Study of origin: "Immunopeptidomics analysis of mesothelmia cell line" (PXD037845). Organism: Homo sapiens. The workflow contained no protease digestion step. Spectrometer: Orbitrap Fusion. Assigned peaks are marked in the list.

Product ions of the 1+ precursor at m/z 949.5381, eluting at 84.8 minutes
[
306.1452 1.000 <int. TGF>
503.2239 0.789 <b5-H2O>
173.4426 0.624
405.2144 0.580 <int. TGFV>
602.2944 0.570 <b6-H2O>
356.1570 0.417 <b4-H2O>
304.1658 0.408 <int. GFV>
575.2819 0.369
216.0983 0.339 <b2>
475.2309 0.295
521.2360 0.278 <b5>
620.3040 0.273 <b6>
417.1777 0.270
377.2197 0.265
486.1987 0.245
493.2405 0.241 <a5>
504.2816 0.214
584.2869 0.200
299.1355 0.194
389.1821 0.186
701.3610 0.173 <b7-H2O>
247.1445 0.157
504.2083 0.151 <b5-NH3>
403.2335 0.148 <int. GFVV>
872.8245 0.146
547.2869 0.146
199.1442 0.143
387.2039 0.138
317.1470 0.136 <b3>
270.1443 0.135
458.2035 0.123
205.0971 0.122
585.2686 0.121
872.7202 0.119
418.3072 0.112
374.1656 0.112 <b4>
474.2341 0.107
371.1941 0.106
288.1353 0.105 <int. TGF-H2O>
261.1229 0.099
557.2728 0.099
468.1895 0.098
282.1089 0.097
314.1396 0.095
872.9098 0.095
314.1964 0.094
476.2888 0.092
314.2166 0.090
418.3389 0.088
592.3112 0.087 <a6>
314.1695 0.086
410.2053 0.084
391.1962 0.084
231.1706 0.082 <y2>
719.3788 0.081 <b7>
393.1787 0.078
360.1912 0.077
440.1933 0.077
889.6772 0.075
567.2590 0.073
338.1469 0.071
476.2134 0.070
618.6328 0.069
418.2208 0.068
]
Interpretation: SQTGFVVLV
Assignment confidence: 99%
Runners-up: none found
Modifications: none
Chemical formula: C44H72N10O13
Mass error: +2.9 ppm
Cleavages seen: 6 of 8
Protein match: Chitinase-3-like protein 1 (CHI3L1, P36222)